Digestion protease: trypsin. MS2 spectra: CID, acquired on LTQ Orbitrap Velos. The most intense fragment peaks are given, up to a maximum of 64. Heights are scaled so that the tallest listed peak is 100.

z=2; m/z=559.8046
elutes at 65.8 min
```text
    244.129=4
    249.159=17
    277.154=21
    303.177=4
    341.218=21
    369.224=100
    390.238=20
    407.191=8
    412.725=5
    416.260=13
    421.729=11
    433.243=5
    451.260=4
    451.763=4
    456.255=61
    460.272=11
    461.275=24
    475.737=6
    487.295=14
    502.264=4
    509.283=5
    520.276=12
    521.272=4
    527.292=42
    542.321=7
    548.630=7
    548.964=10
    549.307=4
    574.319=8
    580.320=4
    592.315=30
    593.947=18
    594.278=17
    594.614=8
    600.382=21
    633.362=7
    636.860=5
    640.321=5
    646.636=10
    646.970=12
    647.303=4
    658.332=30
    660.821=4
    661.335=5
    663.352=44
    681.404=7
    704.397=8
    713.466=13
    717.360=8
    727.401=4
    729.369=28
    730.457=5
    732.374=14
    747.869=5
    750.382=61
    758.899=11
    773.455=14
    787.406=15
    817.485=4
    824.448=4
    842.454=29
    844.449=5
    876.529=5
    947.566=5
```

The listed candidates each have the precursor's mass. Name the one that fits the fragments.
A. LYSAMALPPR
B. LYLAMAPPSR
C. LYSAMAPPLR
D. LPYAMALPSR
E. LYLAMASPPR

(E)

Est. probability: 0.99
Peak identities: 369.224 y3 | 456.255 y4 | 527.292 y5 | 658.332 y6 | 729.369 y7 | 842.454 y8 | 421.729 y8²⁺ | 277.154 b2 | 390.238 b3 | 461.275 b4 | 592.315 b5 | 663.352 b6 | 750.382 b7 | 509.283 y5-H2O | 640.321 y6-H2O | 824.448 y8-H2O | 412.725 y8-H2O²⁺ | 732.374 b7-H2O | 249.159 a2